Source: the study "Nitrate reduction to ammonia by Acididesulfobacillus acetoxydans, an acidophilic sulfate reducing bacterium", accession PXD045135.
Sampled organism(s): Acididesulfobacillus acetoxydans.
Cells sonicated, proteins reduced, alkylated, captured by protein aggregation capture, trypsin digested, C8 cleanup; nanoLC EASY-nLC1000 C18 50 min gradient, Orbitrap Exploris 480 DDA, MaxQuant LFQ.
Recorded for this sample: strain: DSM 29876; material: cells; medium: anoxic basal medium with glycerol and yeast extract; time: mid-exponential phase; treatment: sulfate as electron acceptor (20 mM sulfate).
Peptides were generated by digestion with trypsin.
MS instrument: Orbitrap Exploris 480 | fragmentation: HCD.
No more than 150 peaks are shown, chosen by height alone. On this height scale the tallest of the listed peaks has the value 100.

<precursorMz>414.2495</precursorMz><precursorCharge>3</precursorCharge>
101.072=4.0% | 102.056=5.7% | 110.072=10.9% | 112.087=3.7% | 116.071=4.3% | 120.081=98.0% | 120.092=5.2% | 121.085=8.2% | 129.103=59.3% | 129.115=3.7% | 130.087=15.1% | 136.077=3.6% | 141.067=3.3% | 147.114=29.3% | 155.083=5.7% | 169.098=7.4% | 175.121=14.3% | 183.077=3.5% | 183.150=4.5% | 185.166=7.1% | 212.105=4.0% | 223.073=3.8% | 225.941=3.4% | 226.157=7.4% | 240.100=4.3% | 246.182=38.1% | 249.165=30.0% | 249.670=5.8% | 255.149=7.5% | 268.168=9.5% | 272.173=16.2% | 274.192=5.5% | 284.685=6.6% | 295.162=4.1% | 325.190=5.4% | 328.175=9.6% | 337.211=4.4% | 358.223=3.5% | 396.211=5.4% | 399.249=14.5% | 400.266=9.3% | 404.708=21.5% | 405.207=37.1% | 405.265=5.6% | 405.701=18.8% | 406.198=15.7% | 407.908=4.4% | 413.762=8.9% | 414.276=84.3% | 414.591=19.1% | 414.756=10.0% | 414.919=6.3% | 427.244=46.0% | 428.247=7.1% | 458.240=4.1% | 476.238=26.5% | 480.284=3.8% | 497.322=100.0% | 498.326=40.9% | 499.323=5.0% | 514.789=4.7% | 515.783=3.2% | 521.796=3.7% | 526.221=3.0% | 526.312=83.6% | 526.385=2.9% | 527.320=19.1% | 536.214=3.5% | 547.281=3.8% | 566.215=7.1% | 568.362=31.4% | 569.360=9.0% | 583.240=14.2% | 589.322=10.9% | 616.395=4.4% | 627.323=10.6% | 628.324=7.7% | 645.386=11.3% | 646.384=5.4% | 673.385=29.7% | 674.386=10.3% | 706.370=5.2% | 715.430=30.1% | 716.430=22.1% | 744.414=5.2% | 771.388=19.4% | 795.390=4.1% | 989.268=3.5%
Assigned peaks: 175.121 -> y1, 272.173 -> y2, 400.266 -> y3, 497.322 -> y4, 249.165 -> y4 2+, 568.362 -> y5, 284.685 -> y5 2+, 715.430 -> y6, 358.223 -> y6 2+, 136.077 -> b3 2+, 328.175 -> b4, 427.244 -> b5, 526.312 -> b6, 673.385 -> b7, 744.414 -> b8, 255.149 -> y2-NH3, 129.115 -> a1, 399.249 -> a5, 645.386 -> a7, 169.098 -> internal AP, 226.157 -> internal PK, 112.087 -> R-NH3 immonium, 120.081 -> F immonium, 121.085 -> F immonium M+1, 249.670 -> y4 2+ M+1, 428.247 -> b5 M+1, 498.326 -> y4 M+1, 527.320 -> b6 M+1, 646.384 -> a7 M+1, 674.386 -> b7 M+1, 716.430 -> y6 M+1
Rank 1: RGGGVVFAPKPR
Estimated probability: 99%
Mods: none | Elemental formula: C56H93N19O13 | Calculated monoisotopic mass: 1239.7200 Da | Intensity explained: 52% | Backbone bonds with an ion: 9 of 11 | Protein: Large ribosomal subunit protein uL4 (rplD, A0A8S0WEH9) | Location: 84-95 | Specificity: one end was not made by the enzyme | Residues whose order the peaks leave open: R1-G3